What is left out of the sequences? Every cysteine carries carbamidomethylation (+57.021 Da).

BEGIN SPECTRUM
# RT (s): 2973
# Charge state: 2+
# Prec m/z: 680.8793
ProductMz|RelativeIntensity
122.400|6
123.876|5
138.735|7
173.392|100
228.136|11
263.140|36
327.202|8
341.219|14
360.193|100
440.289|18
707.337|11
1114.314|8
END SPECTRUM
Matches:
- AGVIVLTPSYPPF - firm, 99%
Molecular formula: C67H101N13O17; Calculated mass: 1359.7438 Da; Precursor mass error: +0.2 ppm; Protein's organism: Ferrimicrobium acidiphilum; Precursor neutral mass: 1359.744 Da; Termini: one end was not made by the enzyme; Order taken from the database: A1-V3, L6-T7, P8-Y10, P12-F13
Annotation:
228.136  b3
263.140  y2
341.219  b4
360.193  y3
440.289  b5
707.337  y6

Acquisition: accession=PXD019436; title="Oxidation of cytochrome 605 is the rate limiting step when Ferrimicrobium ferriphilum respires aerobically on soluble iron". This sample is of Ferrimicrobium acidiphilum DSM 19497 origin. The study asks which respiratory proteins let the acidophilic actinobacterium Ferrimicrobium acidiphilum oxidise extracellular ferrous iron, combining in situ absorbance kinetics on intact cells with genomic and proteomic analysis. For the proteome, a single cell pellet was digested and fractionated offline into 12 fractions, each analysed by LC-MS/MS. Sample details: run type: fraction series; strain: DSM 19497; material: cells; fraction: basic reverse phase fraction 02. Peptides were generated by digestion with trypsin. Acquisition: HCD on Orbitrap Fusion.